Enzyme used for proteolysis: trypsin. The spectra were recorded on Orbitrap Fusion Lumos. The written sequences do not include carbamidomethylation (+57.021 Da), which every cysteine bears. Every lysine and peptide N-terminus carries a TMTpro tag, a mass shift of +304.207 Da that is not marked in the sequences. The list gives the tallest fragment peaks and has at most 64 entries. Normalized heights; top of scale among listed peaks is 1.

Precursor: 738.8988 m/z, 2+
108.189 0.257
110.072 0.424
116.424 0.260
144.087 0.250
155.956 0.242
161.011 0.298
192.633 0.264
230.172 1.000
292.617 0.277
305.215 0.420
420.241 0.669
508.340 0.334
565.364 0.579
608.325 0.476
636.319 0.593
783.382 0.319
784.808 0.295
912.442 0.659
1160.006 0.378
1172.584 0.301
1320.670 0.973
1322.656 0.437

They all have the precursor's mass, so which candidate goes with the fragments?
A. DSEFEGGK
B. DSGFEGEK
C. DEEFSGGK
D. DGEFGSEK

Answer: A
For the b and y ions, the match counts are 6 for A, 1 for B, 4 for C and 1 for D.

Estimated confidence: almost certain, 99%
Marked peaks:
305.215: intact tag
420.241: b1
508.340: y2
565.364: y3
608.325: a3
636.319: b3
783.382: b4
912.442: b5